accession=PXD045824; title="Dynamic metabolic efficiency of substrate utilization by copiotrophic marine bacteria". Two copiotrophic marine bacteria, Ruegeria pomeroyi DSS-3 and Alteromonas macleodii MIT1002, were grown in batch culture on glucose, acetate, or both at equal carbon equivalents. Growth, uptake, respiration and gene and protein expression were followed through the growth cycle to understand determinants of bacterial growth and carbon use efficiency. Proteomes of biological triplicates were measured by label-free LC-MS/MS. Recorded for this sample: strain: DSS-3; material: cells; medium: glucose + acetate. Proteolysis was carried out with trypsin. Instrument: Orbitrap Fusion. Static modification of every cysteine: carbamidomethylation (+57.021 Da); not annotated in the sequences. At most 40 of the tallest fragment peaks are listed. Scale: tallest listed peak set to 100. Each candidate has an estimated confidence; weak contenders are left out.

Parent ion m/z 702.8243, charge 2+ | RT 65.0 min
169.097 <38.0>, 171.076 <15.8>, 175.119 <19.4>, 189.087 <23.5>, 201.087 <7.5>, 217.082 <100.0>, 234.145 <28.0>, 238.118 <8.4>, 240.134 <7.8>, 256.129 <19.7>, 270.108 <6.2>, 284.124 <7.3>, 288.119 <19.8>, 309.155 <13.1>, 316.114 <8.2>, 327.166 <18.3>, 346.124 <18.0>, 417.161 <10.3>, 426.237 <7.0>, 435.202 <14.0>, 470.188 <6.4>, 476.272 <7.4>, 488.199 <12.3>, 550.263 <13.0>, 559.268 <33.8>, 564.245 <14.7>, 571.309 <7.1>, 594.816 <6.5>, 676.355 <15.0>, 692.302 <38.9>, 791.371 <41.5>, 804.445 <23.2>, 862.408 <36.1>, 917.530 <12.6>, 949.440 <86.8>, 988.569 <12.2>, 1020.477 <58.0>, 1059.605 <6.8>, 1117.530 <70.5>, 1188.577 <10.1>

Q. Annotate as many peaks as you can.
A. y1 +R at 175.119 | y3 +ME at 435.202 | y4 +E at 564.245 | y5 +Q at 692.302 | y6 +V at 791.371 | y7 +A at 862.408 | y8 +S at 949.440 | y9 +A at 1020.477 | y10 +P at 1117.530 | y10^2 at 559.268 | y11 +A at 1188.577 | b2 +TD at 217.082 | b3 +A at 288.119 | y10-H2O^2 at 550.263 | b3-H2O at 270.108 | a2 at 189.087 | int AP at 169.097 | int PAS-H2O at 238.118 | int APA at 240.134 | int PAS at 256.129 | int DAP at 284.124 | int APAS at 327.166 | int PASAV at 426.237

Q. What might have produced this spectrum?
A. TDAPASAVQEMER, confident, 99%
Probably mixed in: TDEAAIKAELESK, 2+, precursor 702.86. Ions: y2 at 234.145 | b3 at 346.124 | b4 at 417.161 | y4 at 476.272 | b5 at 488.199 | y6 at 676.355 | y7 at 804.445 | y8 at 917.530 | y9 at 988.569 | y10 at 1059.605